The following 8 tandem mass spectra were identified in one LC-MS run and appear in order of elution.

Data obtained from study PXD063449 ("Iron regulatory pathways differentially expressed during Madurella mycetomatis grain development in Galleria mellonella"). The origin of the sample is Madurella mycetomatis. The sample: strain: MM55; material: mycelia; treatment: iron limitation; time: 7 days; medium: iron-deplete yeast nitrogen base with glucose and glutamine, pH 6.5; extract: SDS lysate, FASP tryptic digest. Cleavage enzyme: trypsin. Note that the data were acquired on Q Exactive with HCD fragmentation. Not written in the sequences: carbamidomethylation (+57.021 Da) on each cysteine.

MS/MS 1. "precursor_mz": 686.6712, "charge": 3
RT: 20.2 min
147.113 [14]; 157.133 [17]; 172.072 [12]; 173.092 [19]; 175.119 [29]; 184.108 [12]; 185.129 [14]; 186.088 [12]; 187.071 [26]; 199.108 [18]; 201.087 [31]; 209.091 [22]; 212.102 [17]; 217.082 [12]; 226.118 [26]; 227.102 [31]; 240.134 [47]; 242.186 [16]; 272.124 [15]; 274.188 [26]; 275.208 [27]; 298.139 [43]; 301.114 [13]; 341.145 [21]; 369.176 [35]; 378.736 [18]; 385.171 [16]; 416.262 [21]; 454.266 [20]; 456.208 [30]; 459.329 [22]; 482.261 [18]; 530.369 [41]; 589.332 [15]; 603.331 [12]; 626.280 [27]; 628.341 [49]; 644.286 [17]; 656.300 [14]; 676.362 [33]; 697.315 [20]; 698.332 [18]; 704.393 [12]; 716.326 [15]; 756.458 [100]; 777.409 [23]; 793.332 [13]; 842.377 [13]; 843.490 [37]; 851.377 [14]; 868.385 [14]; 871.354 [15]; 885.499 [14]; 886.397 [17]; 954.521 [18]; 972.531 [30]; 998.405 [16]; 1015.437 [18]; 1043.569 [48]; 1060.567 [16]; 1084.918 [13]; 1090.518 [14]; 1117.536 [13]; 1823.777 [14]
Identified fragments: {"y1": 147.11, "y2": 275.21, "y4": 459.33, "y5": 530.37, "y7": 756.46, "y7^2+": 378.74, "y8": 843.49, "y9": 972.53, "y10": 1043.57, "b6": 644.29, "b9": 886.40, "b10": 1015.44, "y9-18": 954.52, "b2-18": 240.13, "b3-17": 298.14, "b6-18": 626.28, "b7-18": 697.32, "b9-18": 868.39, "b10-17": 998.41, "int AL-28": 157.13, "int NG": 172.07, "int EA-28": 173.09, "int AL": 185.13, "int AN": 186.09, "int GE": 187.07, "int PE-28": 199.11, "int EA": 201.09, "int PE-18": 209.09, "int ES": 217.08, "int PE": 227.10, "int LK": 242.19, "int EAA": 272.12, "int NGE": 301.11, "int PEAA": 369.18, "int AESP": 385.17, "int PEAAL": 482.26}
Proposed sequence: EKGEEAANGEAESPEAALKK 99%
Mods: none; Mass error: +0.2 ppm; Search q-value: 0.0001; Protein: GrpE protein homolog (MMYC01_202368, A0A175W936); Residues: 65-84; Observed mass: 2056.992 Da

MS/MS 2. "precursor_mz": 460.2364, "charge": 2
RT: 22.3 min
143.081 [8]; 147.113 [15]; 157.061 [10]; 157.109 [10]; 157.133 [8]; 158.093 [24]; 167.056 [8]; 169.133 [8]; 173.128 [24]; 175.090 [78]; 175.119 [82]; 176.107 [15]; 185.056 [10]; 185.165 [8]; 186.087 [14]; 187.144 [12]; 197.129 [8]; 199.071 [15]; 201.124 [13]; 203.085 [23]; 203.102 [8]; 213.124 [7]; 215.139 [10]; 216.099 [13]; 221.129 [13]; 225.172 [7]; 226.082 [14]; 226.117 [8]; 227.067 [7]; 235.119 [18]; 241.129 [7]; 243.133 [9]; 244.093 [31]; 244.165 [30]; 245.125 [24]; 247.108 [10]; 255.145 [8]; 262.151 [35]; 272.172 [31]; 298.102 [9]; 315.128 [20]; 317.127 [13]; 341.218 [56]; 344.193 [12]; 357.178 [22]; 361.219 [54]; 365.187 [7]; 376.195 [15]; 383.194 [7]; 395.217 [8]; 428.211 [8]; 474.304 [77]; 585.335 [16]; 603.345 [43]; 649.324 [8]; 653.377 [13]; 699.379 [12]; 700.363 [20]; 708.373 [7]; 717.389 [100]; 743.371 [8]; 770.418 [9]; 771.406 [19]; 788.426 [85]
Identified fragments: {"y1": 175.12, "y2": 262.15, "y3": 361.22, "y4": 474.30, "y5": 603.35, "y6": 717.39, "y7": 788.43, "b2": 203.09, "b3": 317.13, "y1-18": 157.11, "y1-17": 158.09, "y2-17": 245.13, "y3-17": 344.19, "y5-18": 585.34, "y6-18": 699.38, "y6-17": 700.36, "y7-18": 770.42, "y7-17": 771.41, "a2": 175.09, "int AN": 186.09, "int EL-28": 215.14, "int NE-28": 216.10, "int NE-18": 226.08, "int EL": 243.13, "int NE": 244.09, "int ANE": 315.13, "int NEL": 357.18, "int ANEL": 428.21}
Proposed sequence: MANELVSR 99%
Mods: none; Mass error: -1.1 ppm; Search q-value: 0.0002; Protein: MICOS complex subunit MIC60 (MMYC01_200350, A0A175WHY0); Residues: 396-403; Observed mass: 918.458 Da

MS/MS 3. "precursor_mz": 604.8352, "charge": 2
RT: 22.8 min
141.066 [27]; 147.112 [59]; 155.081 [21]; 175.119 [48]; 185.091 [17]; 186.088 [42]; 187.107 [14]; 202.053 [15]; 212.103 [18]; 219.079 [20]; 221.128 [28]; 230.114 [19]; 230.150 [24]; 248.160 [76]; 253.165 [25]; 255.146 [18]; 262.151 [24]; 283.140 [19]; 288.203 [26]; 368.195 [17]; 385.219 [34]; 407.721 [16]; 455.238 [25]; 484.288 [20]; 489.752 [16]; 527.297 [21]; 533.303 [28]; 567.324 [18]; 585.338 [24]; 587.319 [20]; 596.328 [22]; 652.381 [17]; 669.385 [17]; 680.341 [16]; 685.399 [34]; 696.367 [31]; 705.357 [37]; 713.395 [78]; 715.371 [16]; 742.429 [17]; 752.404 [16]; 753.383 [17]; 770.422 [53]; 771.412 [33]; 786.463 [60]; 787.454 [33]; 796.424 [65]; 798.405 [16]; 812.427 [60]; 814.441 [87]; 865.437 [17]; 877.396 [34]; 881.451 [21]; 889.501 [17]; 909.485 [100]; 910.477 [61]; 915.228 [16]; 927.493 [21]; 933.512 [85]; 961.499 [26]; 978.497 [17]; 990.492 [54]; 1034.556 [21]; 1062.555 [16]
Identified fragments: {"y1": 147.11, "y2": 248.16, "b3": 385.22, "b4": 484.29, "b5": 585.34, "b6": 713.40, "b7": 814.44, "b7^2+": 407.72, "b9": 1062.56, "y2-18": 230.15, "b2-17": 253.17, "b3-17": 368.20, "b5-18": 567.32, "b6-17": 696.37, "b7-18": 796.42, "a6": 685.40, "a9": 1034.56}
Proposed sequence: LRDVTQTFTK 99%
Mods: none; Mass error: -0.2 ppm; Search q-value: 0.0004; Protein: ATP synthase subunit alpha (MMYC01_208904, A0A175VRU2); Residues: 539-548; Observed mass: 1207.656 Da

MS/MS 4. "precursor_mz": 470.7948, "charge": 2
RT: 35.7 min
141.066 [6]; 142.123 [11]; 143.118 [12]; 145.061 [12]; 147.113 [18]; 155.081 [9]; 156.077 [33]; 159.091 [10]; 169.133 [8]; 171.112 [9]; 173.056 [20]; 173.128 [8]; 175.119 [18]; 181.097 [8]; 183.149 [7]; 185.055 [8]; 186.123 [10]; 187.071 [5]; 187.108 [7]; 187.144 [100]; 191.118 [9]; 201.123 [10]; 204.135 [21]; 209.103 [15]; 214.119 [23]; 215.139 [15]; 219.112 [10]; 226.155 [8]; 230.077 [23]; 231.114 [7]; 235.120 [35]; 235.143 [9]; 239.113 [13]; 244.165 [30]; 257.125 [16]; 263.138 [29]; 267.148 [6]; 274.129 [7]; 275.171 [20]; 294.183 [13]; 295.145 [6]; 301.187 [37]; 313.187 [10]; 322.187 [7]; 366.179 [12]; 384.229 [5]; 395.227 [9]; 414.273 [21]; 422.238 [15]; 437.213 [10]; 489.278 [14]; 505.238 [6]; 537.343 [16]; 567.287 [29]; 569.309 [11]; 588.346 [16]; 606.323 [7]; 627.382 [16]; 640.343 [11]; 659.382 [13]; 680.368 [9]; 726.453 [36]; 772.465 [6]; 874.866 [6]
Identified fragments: {"y1": 147.11, "y2": 244.17, "y3": 301.19, "y4": 414.27, "y6": 627.38, "y7": 726.45, "b2": 215.14, "y2-18": 226.16, "a2": 187.14, "int VNV": 313.19}
Proposed sequence: TIVNVLGPK 99%
Mods: none; Mass error: -0.3 ppm; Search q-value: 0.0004; Protein: Dynein heavy chain, cytoplasmic (MMYC01_210348, A0A175VQU1); Residues: 505-513; Observed mass: 939.575 Da

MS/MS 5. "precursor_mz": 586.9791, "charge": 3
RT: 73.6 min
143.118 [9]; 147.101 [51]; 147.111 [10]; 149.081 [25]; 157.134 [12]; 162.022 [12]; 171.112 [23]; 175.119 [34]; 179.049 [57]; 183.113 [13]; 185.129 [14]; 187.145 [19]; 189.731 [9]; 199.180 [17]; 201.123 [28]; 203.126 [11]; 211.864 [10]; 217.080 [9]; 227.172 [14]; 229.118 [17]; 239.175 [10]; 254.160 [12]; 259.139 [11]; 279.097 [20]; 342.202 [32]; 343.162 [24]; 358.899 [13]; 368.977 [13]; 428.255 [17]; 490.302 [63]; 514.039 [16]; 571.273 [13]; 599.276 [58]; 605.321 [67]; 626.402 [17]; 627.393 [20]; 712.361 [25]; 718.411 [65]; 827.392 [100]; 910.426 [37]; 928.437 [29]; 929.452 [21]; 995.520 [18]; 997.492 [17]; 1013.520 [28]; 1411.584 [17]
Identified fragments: {"y1": 175.12, "y4": 490.30, "y5": 605.32, "y6": 718.41, "b2": 254.16, "b5": 599.28, "b6": 712.36, "b7": 827.39, "b8": 928.44, "y2-17": 259.14, "b8-18": 910.43, "int LD-28": 201.12, "int ES": 217.08, "int LD": 229.12, "int LLD": 342.20}
Proposed sequence: RPESELDTLLDTLTR 99%
Mods: none; Mass error: -0.3 ppm; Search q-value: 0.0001; Protein: Transcription factor SWI6 (MMYC01_201703, A0A175WEK5); Residues: 799-813; Observed mass: 1757.915 Da

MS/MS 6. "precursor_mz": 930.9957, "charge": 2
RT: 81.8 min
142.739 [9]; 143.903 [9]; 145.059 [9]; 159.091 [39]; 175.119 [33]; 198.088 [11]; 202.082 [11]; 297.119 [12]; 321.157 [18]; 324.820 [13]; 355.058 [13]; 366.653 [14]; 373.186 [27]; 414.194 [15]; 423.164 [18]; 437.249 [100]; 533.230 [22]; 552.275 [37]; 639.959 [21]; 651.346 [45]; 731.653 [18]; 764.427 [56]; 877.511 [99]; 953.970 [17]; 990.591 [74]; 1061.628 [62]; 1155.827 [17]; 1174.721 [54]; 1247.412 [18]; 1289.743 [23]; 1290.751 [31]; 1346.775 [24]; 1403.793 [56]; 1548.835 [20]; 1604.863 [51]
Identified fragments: {"y1": 175.12, "y3": 437.25, "y4": 552.28, "y5": 651.35, "y6": 764.43, "y7": 877.51, "y8": 990.59, "y9": 1061.63, "y10": 1174.72, "y11": 1289.74, "y12": 1346.78, "y13": 1403.79, "y16": 1604.86, "y2-17": 321.16, "b4-17": 297.12, "int GS": 145.06, "int GGS": 202.08, "y11 isotope": 1290.75}
Proposed sequence: AGQGGSGGDLAILLVDVYR 99%
Mods: none; Mass error: +1.5 ppm; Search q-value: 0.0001; Protein: Golgi to ER traffic protein 4 (MMYC01_203654, A0A175W5I6); Residues: 64-82; Observed mass: 1859.977 Da

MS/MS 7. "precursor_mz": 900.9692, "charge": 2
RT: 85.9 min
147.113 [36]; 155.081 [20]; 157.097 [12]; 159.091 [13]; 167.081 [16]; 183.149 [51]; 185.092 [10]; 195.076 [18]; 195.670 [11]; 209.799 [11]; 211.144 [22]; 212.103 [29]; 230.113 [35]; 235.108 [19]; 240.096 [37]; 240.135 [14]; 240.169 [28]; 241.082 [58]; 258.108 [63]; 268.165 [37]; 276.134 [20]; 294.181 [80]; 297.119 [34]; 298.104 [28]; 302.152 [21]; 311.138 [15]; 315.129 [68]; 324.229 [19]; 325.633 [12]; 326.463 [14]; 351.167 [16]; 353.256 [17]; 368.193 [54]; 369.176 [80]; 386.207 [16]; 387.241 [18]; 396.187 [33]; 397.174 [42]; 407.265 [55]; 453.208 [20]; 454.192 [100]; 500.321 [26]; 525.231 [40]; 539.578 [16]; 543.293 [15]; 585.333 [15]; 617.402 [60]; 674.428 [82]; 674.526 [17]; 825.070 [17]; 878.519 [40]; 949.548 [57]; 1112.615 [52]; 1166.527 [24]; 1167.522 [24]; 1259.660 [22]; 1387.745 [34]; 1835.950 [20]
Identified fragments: {"y1": 147.11, "y2": 294.18, "y3": 407.27, "y5": 617.40, "y6": 674.43, "y8": 878.52, "y9": 949.55, "y10": 1112.62, "y13": 1387.75, "b2": 258.11, "b3": 315.13, "b2-18": 240.10, "b2-17": 241.08, "b3-18": 297.12, "b3-17": 298.10, "b4-18": 396.19, "b4-17": 397.17, "b5-18": 453.21, "b5-17": 454.19, "b6-17": 525.23, "b12-18": 1166.53, "b12-17": 1167.52, "a2": 230.11, "int GP": 155.08, "int GV": 157.10, "int PI-28": 183.15, "int PI": 211.14, "int YA": 235.11, "int GPI": 268.17, "int GAF": 276.13, "int FGP": 302.15, "int FY": 311.14, "int PIL": 324.23}
Proposed sequence: QEGVGAFYAGFGPILFK 99%
Mods: none; Mass error: -0.4 ppm; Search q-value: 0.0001; Protein: Mitochondrial phosphate carrier protein (MMYC01_208974, A0A175VVD3); Residues: 174-190; Observed mass: 1799.924 Da

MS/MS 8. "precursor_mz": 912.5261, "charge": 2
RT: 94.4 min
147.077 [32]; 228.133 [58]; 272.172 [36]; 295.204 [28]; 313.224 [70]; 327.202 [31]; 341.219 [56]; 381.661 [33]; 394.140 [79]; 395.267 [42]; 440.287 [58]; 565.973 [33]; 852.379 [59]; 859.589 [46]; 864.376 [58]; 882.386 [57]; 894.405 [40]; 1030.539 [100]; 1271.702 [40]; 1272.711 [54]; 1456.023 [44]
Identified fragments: {"y2": 272.17, "y8": 1030.54, "y10": 1271.70, "b3": 228.13, "b4": 341.22, "b5": 440.29, "a4": 313.22, "int GGLV": 327.20, "y10 isotope": 1272.71}
Proposed sequence: LGGLVILQPTFNWLPR 90%
Mods: none; Mass error: -4.5 ppm; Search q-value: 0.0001; Protein: Importin subunit beta-3 (MMYC01_207965, A0A175VUR9); Residues: 361-376; Observed mass: 1823.038 Da